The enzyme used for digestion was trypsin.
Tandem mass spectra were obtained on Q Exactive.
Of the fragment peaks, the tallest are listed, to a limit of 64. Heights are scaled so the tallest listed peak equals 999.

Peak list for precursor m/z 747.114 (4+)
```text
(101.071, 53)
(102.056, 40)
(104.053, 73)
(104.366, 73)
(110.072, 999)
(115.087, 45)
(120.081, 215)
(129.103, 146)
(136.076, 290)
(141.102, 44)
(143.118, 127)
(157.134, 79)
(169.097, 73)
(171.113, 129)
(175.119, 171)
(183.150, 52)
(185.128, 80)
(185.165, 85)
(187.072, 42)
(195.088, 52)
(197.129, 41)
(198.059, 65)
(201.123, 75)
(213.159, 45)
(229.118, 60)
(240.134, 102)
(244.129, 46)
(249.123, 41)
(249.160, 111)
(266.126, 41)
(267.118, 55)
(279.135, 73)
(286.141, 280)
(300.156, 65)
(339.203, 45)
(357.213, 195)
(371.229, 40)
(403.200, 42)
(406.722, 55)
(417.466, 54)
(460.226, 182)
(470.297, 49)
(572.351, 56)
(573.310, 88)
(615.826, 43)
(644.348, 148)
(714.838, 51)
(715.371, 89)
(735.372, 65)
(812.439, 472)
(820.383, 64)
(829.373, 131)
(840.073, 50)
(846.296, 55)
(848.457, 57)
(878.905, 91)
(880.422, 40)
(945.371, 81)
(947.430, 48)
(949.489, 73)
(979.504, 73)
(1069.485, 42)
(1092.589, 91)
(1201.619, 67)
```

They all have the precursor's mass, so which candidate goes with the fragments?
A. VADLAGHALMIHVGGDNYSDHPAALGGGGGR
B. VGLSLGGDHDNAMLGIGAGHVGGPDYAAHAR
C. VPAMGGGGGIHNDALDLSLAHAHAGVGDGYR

A, sequence VADLAGHALMIHVGGDNYSDHPAALGGGGGR. b and y ions matched: 20 for A, 5 for B and 2 for C.

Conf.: almost certain
Peak annotations:
- 104.05: imm. M
- 110.07: imm. H
- 136.08: imm. Y
- 141.10: PA-CO internal
- 143.12: a2
- 157.13: LA-CO internal
- 169.10: PA internal
- 171.11: b2
- 175.12: y1
- 185.13: LA internal
- 187.07: AD internal
- 195.09: GH internal
- 201.12: DL-CO internal
- 229.12: DL internal
- 240.13: PAA internal
- 266.13: AGH internal
- 286.14: b3
- 300.16: ADL internal
- 403.20: y5
- 406.72: y10^2
- 460.23: y6
- 573.31: y7
- 644.35: y8
- 714.84: y15^2
- 735.37: b8
- 812.44: y10
- 820.38: y25^3
- 829.37: y18^2
- 848.46: b9
- 878.91: y19^2
- 947.43: y20^2
- 949.49: y11
- 979.50: b10
- 1069.49: y22^2
- 1092.59: b11